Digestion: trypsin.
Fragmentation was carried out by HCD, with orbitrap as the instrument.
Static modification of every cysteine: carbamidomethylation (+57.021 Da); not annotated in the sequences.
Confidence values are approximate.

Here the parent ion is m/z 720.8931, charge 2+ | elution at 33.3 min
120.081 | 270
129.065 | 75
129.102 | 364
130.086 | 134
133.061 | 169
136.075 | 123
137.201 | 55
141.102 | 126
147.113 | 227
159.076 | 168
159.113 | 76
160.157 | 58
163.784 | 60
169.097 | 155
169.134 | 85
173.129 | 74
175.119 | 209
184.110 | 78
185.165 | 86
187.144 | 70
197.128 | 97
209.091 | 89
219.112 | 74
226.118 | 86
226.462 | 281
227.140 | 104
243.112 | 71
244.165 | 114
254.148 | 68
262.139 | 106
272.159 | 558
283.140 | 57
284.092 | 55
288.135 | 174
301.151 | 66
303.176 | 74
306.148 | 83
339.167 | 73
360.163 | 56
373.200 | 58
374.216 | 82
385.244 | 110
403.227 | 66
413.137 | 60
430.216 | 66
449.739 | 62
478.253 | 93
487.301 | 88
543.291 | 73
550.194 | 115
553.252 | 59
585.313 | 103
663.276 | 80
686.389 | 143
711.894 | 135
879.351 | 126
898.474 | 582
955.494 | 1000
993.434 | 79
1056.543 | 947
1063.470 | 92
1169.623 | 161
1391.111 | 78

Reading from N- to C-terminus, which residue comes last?
Residue: arginine (R).

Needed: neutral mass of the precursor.
1439.772 Da, where the mass equals 2 times (m/z − 1.00728).

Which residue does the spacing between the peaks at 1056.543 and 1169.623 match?
With a residue mass of 113.084, leucine or isoleucine (L/I) matches the gap of 113.080.

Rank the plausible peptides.
TGLLTGPDAQIAGAR
Est. probability: 99%

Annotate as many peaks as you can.
int(AG) (129.065) | b2 (159.076) | y1 (175.119) | a3 (244.165) | b3-18 (254.148) | b3 (272.159) | y3 (303.176) | y4 (374.216) | b4 (385.244) | y9(2+) (449.739) | y10(2+) (478.253) | y5 (487.301) | y12(2+) (585.313) | y7 (686.389) | prec-18(2+) (711.894) | y9 (898.474) | y10 (955.494) | y11 (1056.543) | y12 (1169.623)